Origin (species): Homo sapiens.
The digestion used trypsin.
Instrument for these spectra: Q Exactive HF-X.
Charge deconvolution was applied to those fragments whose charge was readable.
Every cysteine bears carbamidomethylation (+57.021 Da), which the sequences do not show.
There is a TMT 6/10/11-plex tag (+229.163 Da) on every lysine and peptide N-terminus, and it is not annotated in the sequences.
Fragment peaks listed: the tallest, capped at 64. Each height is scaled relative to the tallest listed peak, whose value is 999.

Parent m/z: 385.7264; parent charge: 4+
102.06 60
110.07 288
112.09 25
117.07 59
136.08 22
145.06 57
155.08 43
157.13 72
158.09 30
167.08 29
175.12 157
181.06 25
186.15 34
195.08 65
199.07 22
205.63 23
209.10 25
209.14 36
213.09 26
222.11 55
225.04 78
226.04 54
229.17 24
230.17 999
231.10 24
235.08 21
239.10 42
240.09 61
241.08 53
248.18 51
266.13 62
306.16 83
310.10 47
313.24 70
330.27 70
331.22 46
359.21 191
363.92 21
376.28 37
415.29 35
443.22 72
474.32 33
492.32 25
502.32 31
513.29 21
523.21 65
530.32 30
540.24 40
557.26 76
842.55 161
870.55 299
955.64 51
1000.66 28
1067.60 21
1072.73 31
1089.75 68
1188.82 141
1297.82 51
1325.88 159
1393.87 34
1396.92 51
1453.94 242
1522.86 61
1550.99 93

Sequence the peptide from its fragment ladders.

With a charge of 4+, the precursor at m/z 385.7264 amounts to 1538.876 Da as a neutral molecule.

y ions, from the C-terminus, starting at water plus a proton (19.018):
y1 175.12: +156.10 = R
y2 306.16: +131.04 = M
y3 443.22: +137.06 = H
y4 557.26: +114.04 = N
Gap between the last y ion and the whole peptide (MH+): 982.62 = residues left unassigned

From a start of one proton (1.007), the b ions read from the N-terminal end:
b1 359.21: +358.20 = E with the terminal +229.16
b3 513.29: +154.08 = a gap, perhaps G + P
b4 870.55: +357.26 = K(+229.16)

b 870.55 plus y 557.26 differs from the neutral mass plus two protons by 113.08 = L/I

Putting the steps together: E[154.08 Da]KLNHMR. This is not a full sequence. Any L could be I.

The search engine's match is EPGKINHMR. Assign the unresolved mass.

154.08 Da is PG, whose residues add up to 154.074.
The peptide's calculated mass is 1538.876 Da.

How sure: 99%
Fragment matches: 175.12 -> y1 | 306.16 -> y2 | 443.22 -> y3 | 222.11 -> y3(2+) | 557.26 -> y4 | 359.21 -> b1 | 513.29 -> b3 | 870.55 -> b4 | 492.32 -> b5(2+) | 158.09 -> y1-NH3 | 540.24 -> y4-NH3 | 1067.60 -> y7-NH3 | 331.22 -> a1 | 842.55 -> a4 | 102.06 -> imm E | 110.07 -> imm H | 112.09 -> imm R-NH3 | 230.17 -> intact tag